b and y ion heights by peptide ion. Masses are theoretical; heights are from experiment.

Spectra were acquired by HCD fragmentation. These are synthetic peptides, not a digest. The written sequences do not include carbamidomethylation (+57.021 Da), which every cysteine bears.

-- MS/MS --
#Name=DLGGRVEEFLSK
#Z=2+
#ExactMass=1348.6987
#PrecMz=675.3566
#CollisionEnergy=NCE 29
#mz  Relative  assignment
147.11  35  y1+
229.12  6  b2+
234.14  83  y2+
286.14  1  b3+
347.23  17  y3+
428.71  4  b8++
494.30  18  y4+
499.26  4  b5+
502.25  8  b9++
504.28  1  y8++
532.79  1  y9++
558.79  4  b10++
561.30  9  y10++
598.33  2  b6+
602.30  8  b11++
617.84  100  y11++
623.34  10  y5+
727.37  8  b7+
752.38  3  y6+
851.45  2  y7+
856.42  31  b8+
1003.48  38  b9+
1116.57  50  b10+
1121.59  4  y10+
1203.60  21  b11+

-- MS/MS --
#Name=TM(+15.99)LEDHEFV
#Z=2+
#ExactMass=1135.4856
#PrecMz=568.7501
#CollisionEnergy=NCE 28
#mz  Relative  assignment
118.09  22  y1+
249.09  68  b2+
265.15  19  y2+
362.17  12  b3+
372.16  8  b6++
436.68  32  b7++
606.24  7  b5+
646.28  12  y5+
775.33  22  y6+
872.35  25  b7+
888.41  100  y7+
1019.41  13  b8+
1035.45  8  y8+

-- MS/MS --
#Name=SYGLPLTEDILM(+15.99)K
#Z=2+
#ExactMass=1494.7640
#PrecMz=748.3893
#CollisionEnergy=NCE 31
#mz  Relative  assignment
147.11  2  y1+
251.10  32  b2+
294.15  4  y2+
308.12  100  b3+
407.23  6  y3+
421.21  6  b4+
520.32  5  y4+
538.29  22  y9++
594.83  2  y10++
623.34  1  y11++
635.34  4  y5+
764.39  6  y6+
865.43  17  y7+
978.52  5  y8+
1075.57  68  y9+
1245.68  5  y11+

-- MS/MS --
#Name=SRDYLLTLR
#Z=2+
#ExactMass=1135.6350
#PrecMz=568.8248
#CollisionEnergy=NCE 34
#mz  Relative  assignment
175.12  100  y1+
244.14  15  b2+
288.20  9  y2+
359.17  31  b3+
389.25  25  y3+
425.23  3  b7++
502.33  37  y4+
522.23  11  b4+
525.31  7  y8++
615.42  33  y5+
635.31  35  b5+
748.40  42  b6+
778.48  55  y6+
849.45  43  b7+
893.51  86  y7+
962.53  20  b8+

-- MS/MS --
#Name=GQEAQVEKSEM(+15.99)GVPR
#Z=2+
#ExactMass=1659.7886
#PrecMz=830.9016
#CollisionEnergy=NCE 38
#mz  Relative  assignment
175.12  10  y1+
186.09  100  b2+
272.17  53  y2+
315.13  65  b3+
371.24  7  y3+
386.17  30  b4+
428.26  18  y4+
460.24  3  y8++
514.23  6  b5+
574.29  4  y10++
575.30  11  y5+
613.29  9  b6+
638.32  5  y11++
673.84  8  y12++
704.34  8  y6+
738.36  3  y13++
791.37  26  y7+
919.47  20  y8+
957.46  3  b9+
1048.51  28  y9+
1086.51  3  b10+
1147.58  23  y10+
1275.64  10  y11+
1346.67  4  y12+
1475.72  3  y13+

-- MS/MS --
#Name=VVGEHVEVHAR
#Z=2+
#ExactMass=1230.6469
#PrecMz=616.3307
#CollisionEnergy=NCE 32
#mz  Relative  assignment
175.12  45  y1+
199.14  54  b2+
246.16  15  y2+
256.17  25  b3+
383.21  27  y3+
424.23  57  y7++
425.23  28  b8++
482.28  41  y4+
488.75  11  y8++
517.26  49  y9++
522.27  32  b5+
566.80  16  y10++
611.33  100  y5+
710.39  79  y6+
750.38  20  b7+
849.45  27  b8+

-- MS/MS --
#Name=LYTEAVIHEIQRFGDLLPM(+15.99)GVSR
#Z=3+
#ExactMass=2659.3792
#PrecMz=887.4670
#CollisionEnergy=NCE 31
#mz  Relative  assignment
175.12  29  y1+
277.15  7  b2+
283.14  7  y5++
331.67  5  y6++
378.20  32  b3+
507.24  16  b4+
578.28  33  b5+
662.33  28  y6+
677.35  35  b6+
682.36  6  y12++
727.39  10  b12++
746.39  14  y13++
775.41  8  y7+
790.43  8  b7+
802.93  20  y14++
867.45  37  y15++
886.95  28  b15++
927.49  16  b8+
935.98  100  y16++
943.49  11  b16++
992.53  82  y17++
1000.04  19  b17++
1042.06  35  y18++
1056.54  18  b9+
1077.58  41  y19++
1142.10  32  y20++
1192.62  42  y21++
1207.61  12  y11+

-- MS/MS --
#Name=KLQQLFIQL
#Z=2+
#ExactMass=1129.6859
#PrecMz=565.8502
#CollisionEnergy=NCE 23
#mz  Relative  assignment
132.10  11  y1+
242.19  2  b2+
260.16  43  y2+
306.20  4  b5++
370.24  7  b3+
373.24  13  y3+
379.73  23  b6++
436.27  24  b7++
498.30  4  b4+
500.30  15  b8++
520.31  5  y4+
611.39  32  b5+
633.40  2  y5+
758.46  93  b6+
761.46  3  y6+
871.54  100  b7+
999.60  25  b8+

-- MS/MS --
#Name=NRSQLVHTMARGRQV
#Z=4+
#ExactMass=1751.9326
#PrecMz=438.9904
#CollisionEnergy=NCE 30
#mz  Relative  assignment
118.09  3  y1+
243.62  5  b4++
271.15  4  b2+
300.17  3  b5++
352.52  20  y9+++
358.18  3  b3+
385.55  3  y10+++
459.75  33  y8++
486.24  35  b4+
528.28  100  y9++
577.81  24  y10++
599.33  35  b5+
634.36  6  y11++
698.39  17  y12++
698.39  17  b6+

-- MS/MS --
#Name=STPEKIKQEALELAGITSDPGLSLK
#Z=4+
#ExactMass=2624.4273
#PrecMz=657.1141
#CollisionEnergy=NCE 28
#mz  Relative  assignment
147.11  6  y1+
189.09  7  b2+
260.20  2  y2+
307.70  24  y6++
347.23  7  y3+
365.21  4  y7++
456.76  1  b8++
459.25  15  y9++
489.94  2  b13+++
513.62  3  b14+++
515.79  2  y10++
517.33  5  y5+
521.28  4  b9++
532.63  2  b15+++
556.80  2  b10++
570.32  2  b16+++
604.00  18  b17+++
613.34  4  b11++
614.39  100  y6+
677.86  11  b12++
729.41  22  y7+
734.41  13  b13++
769.92  9  b14++
789.42  9  b23+++
798.44  85  b15++
816.45  41  y8+
854.98  29  b16++
905.50  5  b17++
917.49  47  y9+
1006.53  4  b19++

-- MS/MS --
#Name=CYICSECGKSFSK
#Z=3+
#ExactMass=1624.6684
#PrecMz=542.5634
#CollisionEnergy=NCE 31
#mz  Relative  assignment
147.11  34  y1+
234.14  20  y2+
324.10  52  b2+
407.20  8  y7++
437.19  10  b3+
468.25  16  y4+
515.24  35  y9++
595.25  100  y10++
651.79  88  y11++
653.36  21  y6+
733.33  19  y12++
813.39  20  y7+
942.43  20  y8+
1029.47  37  y9+
1189.50  9  y10+

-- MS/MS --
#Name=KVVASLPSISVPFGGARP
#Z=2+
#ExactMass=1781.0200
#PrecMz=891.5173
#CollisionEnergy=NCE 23
#mz  Relative  assignment
116.07  2  y1+
327.24  7  b3+
398.28  6  b4+
485.31  8  b5+
598.39  78  b6+
701.37  18  y7+
777.94  3  y16++
800.44  4  y8+
887.47  18  y9+
895.56  9  b9+
1081.66  14  b11+
1087.59  3  y11+
1184.64  100  y12+
1297.73  8  y13+
1384.76  5  y14+
1455.80  4  y15+